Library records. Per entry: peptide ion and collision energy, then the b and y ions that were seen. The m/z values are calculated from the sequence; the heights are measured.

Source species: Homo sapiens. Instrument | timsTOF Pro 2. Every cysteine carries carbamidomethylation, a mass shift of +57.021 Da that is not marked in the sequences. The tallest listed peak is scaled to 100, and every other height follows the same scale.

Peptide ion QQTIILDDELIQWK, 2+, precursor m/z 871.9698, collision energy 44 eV
Mz 333.192 Int 100 y2
Mz 461.251 Int 59 y3
Mz 687.419 Int 54 y5
Mz 697.424 Int 41 b6
Mz 574.335 Int 28 y4
Mz 931.488 Int 24 y7
Mz 358.172 Int 24 b3
Mz 1046.515 Int 23 y8
Mz 1159.599 Int 23 y9
Mz 471.256 Int 22 b4
Mz 584.340 Int 21 b5
Mz 816.461 Int 21 y6
Mz 1272.683 Int 19 y10
Mz 1486.815 Int 13 y12

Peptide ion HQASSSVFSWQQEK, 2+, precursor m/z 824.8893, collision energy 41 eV
Mz 532.273 Int 100 y4
Mz 844.395 Int 98 b8
Mz 1383.654 Int 77 y12
Mz 697.326 Int 72 b7
Mz 266.125 Int 65 b2
Mz 404.214 Int 61 y3
Mz 931.427 Int 61 b9
Mz 805.384 Int 42 y6
Mz 952.452 Int 34 y7
Mz 1312.617 Int 28 y11

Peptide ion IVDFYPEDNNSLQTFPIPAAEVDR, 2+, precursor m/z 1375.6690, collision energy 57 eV
Mz 757.384 Int 100 y7
Mz 1114.589 Int 42 y10
Mz 967.521 Int 39 y9
Mz 638.318 Int 29 b5
Mz 475.255 Int 24 b4
Mz 389.214 Int 23 y3
Mz 1294.559 Int 19 b11
Mz 870.468 Int 11 y8
Mz 1215.637 Int 10 y11

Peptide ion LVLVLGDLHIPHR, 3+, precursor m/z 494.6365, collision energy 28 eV
Mz 659.374 Int 100 y5
Mz 635.375 Int 93 y11++
Mz 409.231 Int 92 y3
Mz 529.299 Int 60 y9++
Mz 472.757 Int 46 y8++
Mz 944.506 Int 42 y8
Mz 326.244 Int 33 b3
Mz 578.833 Int 31 y10++
Mz 522.315 Int 29 y4
Mz 386.732 Int 29 y6++
Mz 1057.590 Int 29 y9
Mz 312.178 Int 28 y2
Mz 960.588 Int 28 b9
Mz 213.160 Int 23 b2
Mz 772.458 Int 23 y6
Mz 444.246 Int 22 y7++
Mz 684.909 Int 21 y12++
Mz 425.312 Int 17 b4
Mz 887.485 Int 16 y7
Mz 1156.659 Int 11 y10

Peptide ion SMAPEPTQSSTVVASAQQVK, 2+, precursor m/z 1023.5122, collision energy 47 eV
Mz 842.371 Int 100 b8
Mz 830.473 Int 98 y8
Mz 929.541 Int 97 y9
Mz 516.212 Int 89 b5
Mz 731.405 Int 86 y7
Mz 387.170 Int 60 b4
Mz 929.403 Int 55 b9
Mz 1030.589 Int 44 y10
Mz 1204.653 Int 43 y12
Mz 1315.620 Int 38 b13
Mz 1216.551 Int 37 b12
Mz 1117.621 Int 30 y11
Mz 1332.712 Int 9 y13

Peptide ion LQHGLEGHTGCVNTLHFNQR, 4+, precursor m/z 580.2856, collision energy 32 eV
Mz 487.246 Int 100 b9++
Mz 701.348 Int 99 y5
Mz 417.220 Int 77 y3
Mz 645.306 Int 76 b12++
Mz 673.325 Int 61 y11++
Mz 564.289 Int 51 y4
Mz 820.889 Int 50 y14++
Mz 379.209 Int 48 b3
Mz 564.799 Int 48 y9++
Mz 792.378 Int 48 y13++
Mz 723.849 Int 44 y12++
Mz 915.480 Int 42 y7
Mz 436.722 Int 40 b8++
Mz 1030.506 Int 35 b10
Mz 515.265 Int 34 y8++
Mz 436.230 Int 32 b4
Mz 814.432 Int 29 y6
Mz 1029.522 Int 29 y8
Mz 735.378 Int 26 b7

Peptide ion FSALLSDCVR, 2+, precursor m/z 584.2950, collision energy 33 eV
Mz 749.361 Int 100 y6
Mz 636.277 Int 77 y5
Mz 933.482 Int 74 y8
Mz 274.187 Int 69 y2
Mz 434.218 Int 58 y3
Mz 306.145 Int 52 b3
Mz 862.445 Int 45 y7
Mz 1020.514 Int 41 y9
Mz 532.313 Int 36 b5
Mz 549.245 Int 32 y4

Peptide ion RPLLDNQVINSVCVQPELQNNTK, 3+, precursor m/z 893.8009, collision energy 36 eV
Mz 943.484 Int 100 y8
Mz 355.203 Int 93 b6++
Mz 472.246 Int 59 y8++
Mz 868.959 Int 58 b15++
Mz 936.526 Int 54 b8
Mz 536.275 Int 51 y9++
Mz 468.767 Int 48 b8++
Mz 582.330 Int 46 b10++
Mz 525.309 Int 44 b9++
Mz 476.246 Int 42 y4
Mz 1071.543 Int 41 y9
Mz 1049.610 Int 39 b9
Mz 846.432 Int 38 y7
Mz 604.305 Int 31 y5
Mz 837.458 Int 31 b7
Mz 1330.642 Int 31 y11
Mz 625.846 Int 30 b11++
Mz 755.396 Int 29 b13++
Mz 675.380 Int 28 b12++
Mz 717.389 Int 25 y6
Mz 480.329 Int 24 b4
Mz 1170.611 Int 24 y10
Mz 804.930 Int 21 b14++
Mz 1163.653 Int 13 b10
Mz 1349.754 Int 13 b12

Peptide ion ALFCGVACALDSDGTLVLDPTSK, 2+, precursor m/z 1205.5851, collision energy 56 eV
Mz 950.422 Int 100 b9
Mz 648.317 Int 98 b6
Mz 432.245 Int 80 y4
Mz 332.197 Int 75 b3
Mz 547.272 Int 67 y5
Mz 719.354 Int 64 b7
Mz 1691.816 Int 58 y16
Mz 759.425 Int 53 y7
Mz 1030.578 Int 52 y10
Mz 492.228 Int 48 b4
Mz 1380.592 Int 45 b13
Mz 660.356 Int 43 y6
Mz 549.249 Int 43 b5
Mz 1063.506 Int 42 b10
Mz 879.385 Int 39 b8
Mz 872.509 Int 34 y8
Mz 1232.637 Int 34 y12
Mz 1347.664 Int 33 y13
Mz 1538.661 Int 28 b15
Mz 1145.605 Int 28 y11
Mz 1178.533 Int 23 b11

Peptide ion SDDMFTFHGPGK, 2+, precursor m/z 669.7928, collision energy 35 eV
Mz 318.093 Int 100 b3
Mz 495.267 Int 89 y5
Mz 642.336 Int 71 y6
Mz 743.383 Int 57 y7
Mz 358.208 Int 53 y4
Mz 697.250 Int 38 b6
Mz 1136.519 Int 37 y10
Mz 449.134 Int 34 b4
Mz 1021.492 Int 33 y9
Mz 890.452 Int 32 y8
Mz 1135.451 Int 29 b10
Mz 844.318 Int 28 b7

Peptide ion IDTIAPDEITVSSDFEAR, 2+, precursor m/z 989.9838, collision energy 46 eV
Mz 514.287 Int 100 b5
Mz 968.494 Int 82 b9
Mz 910.427 Int 76 y8
Mz 811.358 Int 33 y7
Mz 1124.558 Int 27 y10
Mz 1536.718 Int 18 y14

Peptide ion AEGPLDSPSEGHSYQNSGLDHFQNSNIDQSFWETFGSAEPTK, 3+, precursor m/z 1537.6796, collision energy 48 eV
Mz 670.304 Int 100 b7
Mz 1227.533 Int 95 b23++
Mz 474.256 Int 89 y4
Mz 345.213 Int 81 y3
Mz 1089.970 Int 64 b21++
Mz 583.272 Int 54 b6
Mz 1499.148 Int 20 b28++